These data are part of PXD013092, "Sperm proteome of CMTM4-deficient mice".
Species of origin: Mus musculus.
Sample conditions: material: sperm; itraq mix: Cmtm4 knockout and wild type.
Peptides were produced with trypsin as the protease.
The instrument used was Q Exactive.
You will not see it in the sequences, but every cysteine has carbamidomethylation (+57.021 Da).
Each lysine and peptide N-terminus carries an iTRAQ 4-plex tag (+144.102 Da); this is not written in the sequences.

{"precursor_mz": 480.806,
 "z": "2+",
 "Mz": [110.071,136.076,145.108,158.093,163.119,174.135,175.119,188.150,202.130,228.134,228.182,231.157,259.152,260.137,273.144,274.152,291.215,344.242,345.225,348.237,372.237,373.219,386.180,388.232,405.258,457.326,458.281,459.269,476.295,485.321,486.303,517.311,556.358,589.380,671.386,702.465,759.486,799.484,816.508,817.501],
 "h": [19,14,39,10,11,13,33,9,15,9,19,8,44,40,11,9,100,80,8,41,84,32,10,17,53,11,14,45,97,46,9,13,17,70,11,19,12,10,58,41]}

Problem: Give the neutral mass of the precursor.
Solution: By the relation M = (m/z − 1.00728) × 2, M is 959.597 Da.

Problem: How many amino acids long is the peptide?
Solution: Residues: 7.

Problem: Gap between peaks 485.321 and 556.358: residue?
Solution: Subtraction gives 71.037, which matches the residue mass of alanine (A) (71.037).

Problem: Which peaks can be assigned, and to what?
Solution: y1 291.215, y2 405.258, y3 476.295, y4 589.380, y5 702.465, y6 759.486, b1 202.130, b2 259.152, b3 372.237, b4 485.321, b5 556.358, y2-NH3 388.232, y3-H2O 458.281, y3-NH3 459.269, a1 174.135, a2 231.157, a3 344.242, a4 457.326, tag ion 145.108

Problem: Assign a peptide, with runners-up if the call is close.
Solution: GGILANK (99%)

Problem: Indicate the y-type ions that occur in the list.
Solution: y1, y2, y3, y4, y5 and y6.

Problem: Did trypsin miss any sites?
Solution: No site was missed.

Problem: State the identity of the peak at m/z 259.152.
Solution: The ion at m/z 259.152 is b2, corresponding to the first 2 residues (GG), charge 1+.